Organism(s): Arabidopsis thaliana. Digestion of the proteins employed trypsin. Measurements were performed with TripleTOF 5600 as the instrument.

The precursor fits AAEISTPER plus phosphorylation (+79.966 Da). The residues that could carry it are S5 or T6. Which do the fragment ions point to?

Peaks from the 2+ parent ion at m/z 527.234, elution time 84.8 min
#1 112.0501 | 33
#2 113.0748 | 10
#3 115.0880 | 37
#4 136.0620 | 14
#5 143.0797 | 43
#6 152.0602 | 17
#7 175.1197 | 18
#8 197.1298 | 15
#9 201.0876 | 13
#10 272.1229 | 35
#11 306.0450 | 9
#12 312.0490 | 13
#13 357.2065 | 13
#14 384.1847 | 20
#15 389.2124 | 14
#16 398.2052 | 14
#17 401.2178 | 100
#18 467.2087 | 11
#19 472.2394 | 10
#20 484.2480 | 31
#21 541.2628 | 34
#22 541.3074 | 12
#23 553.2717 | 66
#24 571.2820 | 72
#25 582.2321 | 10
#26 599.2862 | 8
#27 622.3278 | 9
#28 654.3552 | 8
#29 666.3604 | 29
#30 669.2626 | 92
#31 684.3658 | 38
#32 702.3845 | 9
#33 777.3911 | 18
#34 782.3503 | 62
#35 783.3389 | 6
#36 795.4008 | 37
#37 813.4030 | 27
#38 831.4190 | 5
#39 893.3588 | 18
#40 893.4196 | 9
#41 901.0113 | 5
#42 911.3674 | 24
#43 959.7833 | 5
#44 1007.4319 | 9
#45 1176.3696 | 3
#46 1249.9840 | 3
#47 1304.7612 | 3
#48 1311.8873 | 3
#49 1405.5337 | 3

The peptide is AAEIST[+79.9663]PER; the site is T6. With the modification on T6 there is a fit to b5 at 472.2394 and y4 at 582.2321; with it on S5 there is not.

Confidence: very high
Peaks accounted for: a2 115.0880, b2 143.0797, y1 175.1197, internal AE 201.0876, b3 272.1229, y3-NH3 384.1847, y3 401.2178, b5 472.2394, y4-H3PO4 484.2480, y5-H3PO4 571.2820, y4 582.2321, y5 669.2626, y6-H3PO4 684.3658, y6 782.3503, y7-H3PO4 813.4030, y7-H2O 893.3588